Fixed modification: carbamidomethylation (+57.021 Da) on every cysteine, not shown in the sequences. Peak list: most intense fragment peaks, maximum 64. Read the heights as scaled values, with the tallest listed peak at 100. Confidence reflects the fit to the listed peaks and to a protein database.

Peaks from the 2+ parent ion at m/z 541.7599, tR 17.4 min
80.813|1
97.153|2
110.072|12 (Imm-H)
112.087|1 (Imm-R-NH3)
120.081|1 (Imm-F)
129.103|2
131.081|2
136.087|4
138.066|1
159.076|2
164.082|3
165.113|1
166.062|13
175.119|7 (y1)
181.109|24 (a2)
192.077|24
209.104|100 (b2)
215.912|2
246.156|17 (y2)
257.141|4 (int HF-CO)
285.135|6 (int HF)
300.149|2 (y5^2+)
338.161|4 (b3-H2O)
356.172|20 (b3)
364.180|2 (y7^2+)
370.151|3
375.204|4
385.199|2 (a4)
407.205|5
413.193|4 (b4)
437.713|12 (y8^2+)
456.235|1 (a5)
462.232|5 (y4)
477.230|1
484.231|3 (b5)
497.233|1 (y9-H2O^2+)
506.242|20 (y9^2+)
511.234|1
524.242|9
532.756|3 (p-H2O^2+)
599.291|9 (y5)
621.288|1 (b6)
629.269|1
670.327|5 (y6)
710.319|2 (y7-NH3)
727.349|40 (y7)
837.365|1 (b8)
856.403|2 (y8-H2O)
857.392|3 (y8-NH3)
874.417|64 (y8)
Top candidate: AHFGAHSEAR, confident, 99%
Molecular formula: C46H67N17O14
Monoisotopic mass: 1081.5053 Da
Mass error: -0.1 ppm
Share of listed intensity explained: 82%
Bond coverage: 8 of 9
Protein match: 50S ribosomal protein L24, chloroplastic (Esi_0091_0005, D7G8N0)
Measured neutral mass: 1081.505 Da
Residues whose order the peaks leave open: S7-E8

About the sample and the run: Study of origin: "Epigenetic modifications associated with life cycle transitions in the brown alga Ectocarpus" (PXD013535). Organism: Ectocarpus siliculosus. Conditions of this sample: strain: Ec32; material: histones from isolated nuclei; extract: acid-extracted histones, SDS-PAGE gel band, protease digest. The sample was digested using trypsin. The mass spectrometer used was Q Exactive HF-X, with HCD as the fragmentation method.